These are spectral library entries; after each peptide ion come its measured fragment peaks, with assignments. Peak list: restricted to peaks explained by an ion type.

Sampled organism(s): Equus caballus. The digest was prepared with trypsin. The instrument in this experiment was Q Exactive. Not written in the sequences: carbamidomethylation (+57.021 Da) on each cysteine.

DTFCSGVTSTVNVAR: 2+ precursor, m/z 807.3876
120.082	100.0 <imm. F>
133.044	16.1 <imm. C(cam)>
175.120	13.2 <y1>
189.088	14.7 <a2>
199.072	8.4 <b2-H2O>
217.083	11.1 <b2>
246.157	12.8 <y2>
248.071	7.0 <int CS>
305.093	7.9 <int CSG>
346.142	23.9 <b3-H2O>
459.268	7.9 <y4>
659.386	7.5 <y6>
746.416	18.9 <y7>
847.465	51.6 <y8>
946.534	9.4 <y9>
1003.557	30.7 <y10>
1090.589	43.9 <y11>
1250.618	16.2 <y12>
Chance of being right: 99%

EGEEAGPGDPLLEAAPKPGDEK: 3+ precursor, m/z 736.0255
102.056	83.1 <a1>
129.103	53.5 <y1-H2O>
147.113	38.9 <y1>
159.077	13.6 <a2>
169.061	25.8 <b2-H2O>
183.150	27.4 <int PL-CO>
187.072	52.0 <b2>
211.145	25.8 <int PL>
226.156	37.5 <int PK>
241.083	60.7 <int EE-H2O>
258.146	13.7 <y2-H2O>
259.093	21.3 <int EE>
270.109	90.5 <int PGD>
276.156	28.5 <y2>
298.105	52.1 <b3-H2O>
316.115	23.1 <b3>
327.131	39.7 <int GPGD>
545.258	100.0 <y5>
682.878	43.7 <y13 2+>
770.407	61.2 <y7>
841.444	31.9 <y8>
912.480	31.4 <y9>
1041.524	32.7 <y10>
1154.604	32.2 <y11>
1364.749	25.0 <y13>
Chance of being right: 99%

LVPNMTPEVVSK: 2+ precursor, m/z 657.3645
102.056	3.3 <imm. E>
129.103	29.6 <y1-H2O>
130.087	9.4 <y1-NH3>
147.114	20.0 <y1>
185.166	45.4 <a2>
213.160	6.5 <b2>
216.136	8.1 <y2-H2O>
234.146	30.5 <y2>
268.167	16.9 <int VVS-H2O>
286.177	6.5 <int VVS>
326.173	31.4 <int PEV>
328.151	3.7 <int TPE>
329.694	4.1 <y6 2+>
333.215	17.1 <y3>
343.145	19.6 <int PNM>
414.273	100.0 <y4-H2O>
425.241	16.4 <int PEVV>
427.221	5.0 <int TPEV>
432.284	13.2 <y4>
444.193	13.8 <int PNMT>
551.287	15.3 <y10 2+>
640.370	3.8 <y6-H2O>
670.289	6.0 <int PNMTPE>
759.428	24.2 <y7>
890.469	27.5 <y8>
1004.512	23.9 <y9>
1101.566	12.8 <y10>
Chance of being right: 99%

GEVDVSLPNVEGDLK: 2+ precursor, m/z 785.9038
102.056	20.2 <imm. E>
129.103	33.2 <y1-H2O>
147.113	22.1 <y1>
159.077	39.9 <a2>
187.072	90.7 <b2>
187.108	34.1 <int VS>
201.124	17.6 <int SL>
212.103	31.8 <int PN>
215.103	31.8 <int VD>
229.119	8.5 <int EV>
260.197	21.3 <y2>
286.139	25.8 <b3>
311.172	21.3 <int PNV>
401.167	29.9 <b4>
432.246	20.5 <y4>
440.214	23.3 <int PNVE>
561.289	19.1 <y5>
612.263	42.7 <int PNVEGD>
660.355	13.7 <y6>
871.453	100.0 <y8>
1071.568	40.8 <y10>
Chance of being right: 99%